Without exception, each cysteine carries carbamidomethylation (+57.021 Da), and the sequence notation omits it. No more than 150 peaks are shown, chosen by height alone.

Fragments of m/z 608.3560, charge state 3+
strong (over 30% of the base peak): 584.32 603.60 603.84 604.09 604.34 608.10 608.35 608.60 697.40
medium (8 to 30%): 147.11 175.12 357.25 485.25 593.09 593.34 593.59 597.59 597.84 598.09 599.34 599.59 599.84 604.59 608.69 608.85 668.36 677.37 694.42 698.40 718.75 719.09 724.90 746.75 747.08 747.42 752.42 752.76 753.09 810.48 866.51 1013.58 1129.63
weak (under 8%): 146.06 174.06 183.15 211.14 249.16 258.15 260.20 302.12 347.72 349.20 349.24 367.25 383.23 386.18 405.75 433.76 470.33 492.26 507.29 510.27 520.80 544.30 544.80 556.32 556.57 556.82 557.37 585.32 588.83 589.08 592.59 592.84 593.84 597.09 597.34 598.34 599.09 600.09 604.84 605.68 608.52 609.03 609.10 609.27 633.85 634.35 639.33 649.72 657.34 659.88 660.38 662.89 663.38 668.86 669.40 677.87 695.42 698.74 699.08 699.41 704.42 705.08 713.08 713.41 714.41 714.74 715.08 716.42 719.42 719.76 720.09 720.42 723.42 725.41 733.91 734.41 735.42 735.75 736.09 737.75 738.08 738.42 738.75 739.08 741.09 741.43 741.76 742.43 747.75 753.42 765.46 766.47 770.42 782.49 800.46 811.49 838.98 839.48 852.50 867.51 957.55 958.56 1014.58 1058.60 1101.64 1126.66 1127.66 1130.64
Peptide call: RNDVVILFTAHSLPLK
Reliability: secure
Lower-ranked matches: none in contention
Modified residues: none | Elemental formula: C84H139N23O22 | Monoisotopic mass: 1822.0465 Da | Mass error: -0.2 ppm | From protein: Ferrochelatase, mitochondrial (FeCh, Q9V9S8) | Position in protein: 213-228 | Observed mass: 1822.046 Da
Fragment matches: y1 147.11 | y2 260.20 | y6^2 347.72 | b6^2 349.20 | y3 357.25 | y7^2 383.23 | b3 386.18 | b7^2 405.75 | y8^2 433.76 | y4 470.33 | b4 485.25 | y9^2 507.29 | b9-H2O^2 520.80 | b10-H2O^2 556.32 | b10-H2O^2 isotope 556.82 | y5 557.37 | b5 584.32 | b5 isotope 585.32 | b11^2 633.85 | b11^2 isotope 634.35 | b12-H2O^2 668.36 | b12-H2O^2 isotope 668.86 | a6 669.40 | b12^2 677.37 | b12^2 isotope 677.87 | y6 694.42 | y6 isotope 695.42 | b6 697.40 | b6 isotope 698.40 | b6 2nd isotope 699.41 | b13-H2O^2 724.90 | b13-H2O^2 isotope 725.41 | b13^2 733.91 | b13^2 isotope 734.41 | y7 765.46 | y7 isotope 766.47 | a7 782.49 | b7 810.48 | b7 isotope 811.49 | b15^2 838.98 | b15^2 isotope 839.48 | y8 866.51 | y8 isotope 867.51 | b8 957.55 | b8 isotope 958.56 | y9 1013.58 | y9 isotope 1014.58 | b9 1058.60 | a10 1101.64 | y10 1126.66 | y10 isotope 1127.66 | b10 1129.63 | b10 isotope 1130.64

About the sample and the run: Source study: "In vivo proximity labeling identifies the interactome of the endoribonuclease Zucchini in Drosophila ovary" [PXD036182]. Sample origin: Drosophila melanogaster. Peptides were generated by digestion with trypsin. Fragmentation by HCD; spectra measured on Orbitrap Eclipse.